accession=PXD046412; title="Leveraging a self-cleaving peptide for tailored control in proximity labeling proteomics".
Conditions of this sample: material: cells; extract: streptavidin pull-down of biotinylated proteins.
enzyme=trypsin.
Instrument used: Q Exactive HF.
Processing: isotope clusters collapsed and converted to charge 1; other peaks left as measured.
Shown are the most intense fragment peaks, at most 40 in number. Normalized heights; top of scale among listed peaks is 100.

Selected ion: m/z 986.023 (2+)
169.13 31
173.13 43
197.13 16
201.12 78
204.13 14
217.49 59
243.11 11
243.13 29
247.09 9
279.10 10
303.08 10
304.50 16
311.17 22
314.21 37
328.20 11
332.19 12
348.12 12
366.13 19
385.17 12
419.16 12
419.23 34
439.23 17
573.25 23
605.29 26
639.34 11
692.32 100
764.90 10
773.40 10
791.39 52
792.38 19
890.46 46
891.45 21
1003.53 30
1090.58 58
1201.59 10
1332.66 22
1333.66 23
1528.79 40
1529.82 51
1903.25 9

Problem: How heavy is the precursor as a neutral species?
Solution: The calculation (m/z − 1.00728) × 2 returns 1970.031 Da.

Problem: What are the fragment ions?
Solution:
169.13 → int PV-CO
173.13 → a2
197.13 → int PV
201.12 → b2
204.13 → y2
243.11 → int NQ
243.13 → int IE
311.17 → int PVN
314.21 → b3
332.19 → y4
419.23 → y5
439.23 → int PVNQ
605.29 → y7
639.34 → int PVNQSI
692.32 → y8
764.90 → y16++
791.39 → y9
890.46 → y10
1003.53 → y11
1090.58 → y12
1201.59 → y13-NH3
1332.66 → y14
1528.79 → y16

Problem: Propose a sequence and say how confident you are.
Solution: SLIEPVNQSIVVSGESGAGK
Confidence in the match: 99%
Alternatives: none found

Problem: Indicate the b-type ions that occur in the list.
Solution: b2 and b3.